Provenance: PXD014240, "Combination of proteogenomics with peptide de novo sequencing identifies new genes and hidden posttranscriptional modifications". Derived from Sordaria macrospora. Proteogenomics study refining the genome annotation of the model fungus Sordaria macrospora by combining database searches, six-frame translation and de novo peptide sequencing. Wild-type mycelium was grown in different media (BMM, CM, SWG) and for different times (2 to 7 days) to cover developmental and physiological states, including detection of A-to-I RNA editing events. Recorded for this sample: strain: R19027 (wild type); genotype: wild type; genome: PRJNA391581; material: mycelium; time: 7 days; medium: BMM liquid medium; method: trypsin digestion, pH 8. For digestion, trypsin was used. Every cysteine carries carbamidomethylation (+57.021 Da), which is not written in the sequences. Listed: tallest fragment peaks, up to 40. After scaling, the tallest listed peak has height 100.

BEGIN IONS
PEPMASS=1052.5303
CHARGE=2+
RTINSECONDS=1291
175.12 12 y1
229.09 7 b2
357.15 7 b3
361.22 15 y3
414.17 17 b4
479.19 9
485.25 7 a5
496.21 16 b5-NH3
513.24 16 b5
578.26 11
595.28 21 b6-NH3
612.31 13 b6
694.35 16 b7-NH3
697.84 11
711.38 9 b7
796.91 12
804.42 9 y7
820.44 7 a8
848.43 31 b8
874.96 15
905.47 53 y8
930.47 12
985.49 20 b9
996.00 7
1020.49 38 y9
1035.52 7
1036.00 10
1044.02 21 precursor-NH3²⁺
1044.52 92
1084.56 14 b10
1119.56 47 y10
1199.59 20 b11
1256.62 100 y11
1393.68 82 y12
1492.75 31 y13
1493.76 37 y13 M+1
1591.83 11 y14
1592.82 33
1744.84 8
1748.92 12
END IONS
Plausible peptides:
1) NNQGVVVHHVDTTNVESVR 99%
Molecular formula: C87H142N30O31; Matched intensity: 74%; Taxon: Sordaria macrospora; Precursor neutral mass: 2103.046 Da; Order not fixed by the main ion series: T13-E16, S17-V18